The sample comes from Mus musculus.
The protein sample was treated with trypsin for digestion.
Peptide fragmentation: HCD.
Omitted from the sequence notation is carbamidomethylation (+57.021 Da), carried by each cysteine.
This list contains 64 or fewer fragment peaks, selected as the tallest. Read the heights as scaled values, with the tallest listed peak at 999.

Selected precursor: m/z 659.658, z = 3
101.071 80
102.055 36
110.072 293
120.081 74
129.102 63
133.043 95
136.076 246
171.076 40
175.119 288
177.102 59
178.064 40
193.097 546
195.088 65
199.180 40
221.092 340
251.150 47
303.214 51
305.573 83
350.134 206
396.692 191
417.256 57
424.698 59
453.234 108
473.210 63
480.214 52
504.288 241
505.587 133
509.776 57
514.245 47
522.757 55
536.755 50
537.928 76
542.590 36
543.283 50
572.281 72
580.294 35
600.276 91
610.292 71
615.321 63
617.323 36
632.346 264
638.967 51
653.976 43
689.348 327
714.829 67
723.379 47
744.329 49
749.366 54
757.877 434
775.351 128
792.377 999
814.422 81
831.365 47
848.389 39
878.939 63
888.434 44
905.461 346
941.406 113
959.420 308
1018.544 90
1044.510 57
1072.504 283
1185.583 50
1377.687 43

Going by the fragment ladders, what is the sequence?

Precursor (3+) at m/z 659.658: neutral mass 1975.952 Da.

We read the y series from the C-terminus, starting from water plus a proton (19.018):
y1 175.119: +156.101 = R
y2 303.214: +128.095 = K
y3 417.256: +114.042 = N
y4 504.288: +87.032 = S
y5 632.346: +128.058 = Q
y6 792.377: +160.031 = C(+57.02)
y7 905.461: +113.084 = L/I
y8 1018.544: +113.083 = L/I
y ion 1377.687: +359.143 = an unread stretch
Taking the last y ion from MH+ leaves 599.27 = an unread stretch

b-ion ladder, read starting at the N-terminus, from a single proton (1.007):
b2 221.092: +220.085 = maybe G + Y; order not shown
b3 350.134: +129.042 = E
b5 600.276: +250.142 = maybe H + L/I; order not shown
b7 744.329: +144.053 = maybe G + S; order not shown
b8 831.365: +87.036 = S
b9 959.420: +128.055 = Q
b10 1072.504: +113.084 = L/I
b11 1185.583: +113.079 = L/I

Combined: {220.085}E{250.142}{144.053}SQLLCQSNKR. These steps give only the mass of each gap. Any L could be I.

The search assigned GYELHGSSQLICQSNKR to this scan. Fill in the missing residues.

Gap 220.085 -> GY (220.085)
Gap 250.142 -> LH (250.143)
Gap 144.053 -> GS (144.053)
Whole peptide: calculated 1975.953 Da, measured 1975.952.

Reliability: 99%
Peaks accounted for: immonium Q = 101.071, immonium E = 102.055, immonium H = 110.072, immonium C(cam) = 133.043, immonium Y = 136.076, y1 = 175.119, a2 = 193.097, int(HG) = 195.088, b2 = 221.092, int(LH) = 251.150, y2 = 303.214, b3 = 350.134, y6²⁺ = 396.692, y3 = 417.256, y7²⁺ = 453.234, b9²⁺ = 480.214, y4 = 504.288, y8²⁺ = 509.776, b10²⁺ = 536.755, y14³⁺ = 543.283, a5 = 572.281, b5 = 600.276, y5-NH3 = 615.321, y10²⁺ = 617.323, y5 = 632.346, parent-NH3³⁺ = 653.976, y12²⁺ = 689.348, b7 = 744.329, y13-NH3²⁺ = 749.366, y13²⁺ = 757.877, y6-NH3 = 775.351, y6 = 792.377, y14²⁺ = 814.422, b8 = 831.365, y15²⁺ = 878.939, y7-NH3 = 888.434, y7 = 905.461, b9-H2O = 941.406, b9 = 959.420, y8 = 1018.544, a10 = 1044.510, b10 = 1072.504, b11 = 1185.583, y12 = 1377.687